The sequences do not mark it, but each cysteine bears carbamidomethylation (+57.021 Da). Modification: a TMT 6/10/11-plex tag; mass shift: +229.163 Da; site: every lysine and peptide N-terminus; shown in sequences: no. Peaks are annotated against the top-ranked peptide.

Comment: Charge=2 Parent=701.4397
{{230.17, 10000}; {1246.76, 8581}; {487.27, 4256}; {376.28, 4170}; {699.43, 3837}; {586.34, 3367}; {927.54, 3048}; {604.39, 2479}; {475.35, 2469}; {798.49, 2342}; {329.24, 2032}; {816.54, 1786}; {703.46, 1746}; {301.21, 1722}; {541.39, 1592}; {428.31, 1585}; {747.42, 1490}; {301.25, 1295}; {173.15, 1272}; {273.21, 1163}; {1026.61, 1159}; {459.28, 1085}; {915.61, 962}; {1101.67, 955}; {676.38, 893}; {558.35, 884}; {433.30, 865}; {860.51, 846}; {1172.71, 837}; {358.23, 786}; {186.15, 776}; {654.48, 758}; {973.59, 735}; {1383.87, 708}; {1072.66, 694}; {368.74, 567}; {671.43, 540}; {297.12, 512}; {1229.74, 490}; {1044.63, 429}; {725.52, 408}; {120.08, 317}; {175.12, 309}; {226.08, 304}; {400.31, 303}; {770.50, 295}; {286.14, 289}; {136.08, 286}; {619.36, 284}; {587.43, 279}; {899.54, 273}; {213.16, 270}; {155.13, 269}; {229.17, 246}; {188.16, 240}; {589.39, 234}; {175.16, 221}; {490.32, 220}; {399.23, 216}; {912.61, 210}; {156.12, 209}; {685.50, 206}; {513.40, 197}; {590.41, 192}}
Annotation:
y1 +K 376.28
y2 +V 475.35
y3 +E 604.39
y4 +V 703.46
y5 +L 816.54
y6 +V 915.61
y8 +GE 1101.67
b1 +A 301.21
b2 +G 358.23
b3 +E 487.27
b4 +V 586.34
b5 +L 699.43
b6 +V 798.49
b7 +E 927.54
b8 +V 1026.61
a1 273.21
a3 459.28
a4 558.35
a5 671.43
a6 770.50
a7 899.54
internal-VL 213.16
internal-GEV 286.14
internal-GEVL 399.23
tag ion 230.17
Hits:
* AGEVLVEVK, probability 99%
Elemental formula: C58[13C]8H114N12[15N]2O18 | Precursor mass error: +0.3 ppm | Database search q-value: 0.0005 | Protein match: S-(hydroxymethyl)glutathione dehydrogenase (adhC, Q0K1Y8) | Location: 27-35 | Measured neutral mass: 1400.865 Da | Residues whose order the peaks leave open: none

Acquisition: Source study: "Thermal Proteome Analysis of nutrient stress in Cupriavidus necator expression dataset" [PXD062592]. The sample was taken from Cupriavidus necator H16. Sample conditions: strain: H16; material: cells. Protease: trypsin. Tandem mass spectra were obtained on Q Exactive. Fragments with a clear isotope pattern were recalculated as singly charged ions.